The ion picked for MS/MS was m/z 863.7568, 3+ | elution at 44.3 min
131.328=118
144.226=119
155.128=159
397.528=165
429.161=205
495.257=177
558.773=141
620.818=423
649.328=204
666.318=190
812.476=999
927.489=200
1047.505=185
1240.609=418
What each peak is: 155.128: y1 +K[+8.0142], 812.476: y7, 927.489: y8 +D, 1240.609: y11 +PSE, 620.818: y11(2+), 495.257: b5, 649.328: b7 +PG, 1047.505: b11, 558.773: b12-H2O(2+), 666.318: b15-H2O(2+), 429.161: int. PSED
Best candidate: AGEAR[+10.0083]PGPTAESASGPSEDPSVNFLK[+8.0142]
Confidence: 0.90
Formula: C97[13C]12H171N25[15N]6O41; Calculated mass: 2588.2473 Da; Cleavages seen: 7 of 25; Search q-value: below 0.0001; From protein: Sequestosome-1 (SQSTM1, Q13501); Protein positions: 213-238; Neutral mass: 2588.249 Da; Order not fixed by the main ion series: A1-R5, P6-G7, P8-E11, S12-G15, P16-E18, P20-L25

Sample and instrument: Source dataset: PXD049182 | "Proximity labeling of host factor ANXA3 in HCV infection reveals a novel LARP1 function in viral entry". Recorded for this sample: organism: Homo sapiens; hepatitis C virus; strain: Huh7.5; material: cell lysate streptavidin pull-down; extract: biotinylated proteins, streptavidin enrichment, in-gel trypsin digest. enzyme=trypsin. Which instrument and fragmentation? Q Exactive and HCD.